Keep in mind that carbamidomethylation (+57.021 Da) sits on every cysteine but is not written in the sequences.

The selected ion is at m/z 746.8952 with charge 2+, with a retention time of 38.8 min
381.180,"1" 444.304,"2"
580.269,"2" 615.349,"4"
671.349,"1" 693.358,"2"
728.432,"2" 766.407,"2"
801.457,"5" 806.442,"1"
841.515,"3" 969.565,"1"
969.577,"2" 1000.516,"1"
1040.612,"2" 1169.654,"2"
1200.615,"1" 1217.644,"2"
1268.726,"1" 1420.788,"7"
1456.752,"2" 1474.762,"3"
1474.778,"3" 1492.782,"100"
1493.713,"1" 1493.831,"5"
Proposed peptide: FQSITDIEDLRR 90%
Calculated mass: 1491.7682 Da
Share of listed intensity explained: 71%
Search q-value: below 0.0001
From protein: PorV/PorQ family protein (D1631_04900, A0A3M7LFF3)
Residues: 299-310
Protein's organism: Chryseobacterium nematophagum
Measured neutral mass: 1491.776 Da
Annotation:
444.30 → y3
801.46 → y6
1217.64 → y10
671.35 → y5-NH3
1000.52 → y8-NH3
1200.62 → y10-NH3
1492.78 → p

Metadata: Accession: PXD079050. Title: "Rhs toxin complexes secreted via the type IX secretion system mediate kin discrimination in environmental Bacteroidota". Material from Chryseobacterium nematophagum was analysed. Experimental condition: material: culture supernatant (secreted proteins); time: overnight culture; extract: TCA precipitation. Cleaved with trypsin. Mass spectrometer: timsTOF HT.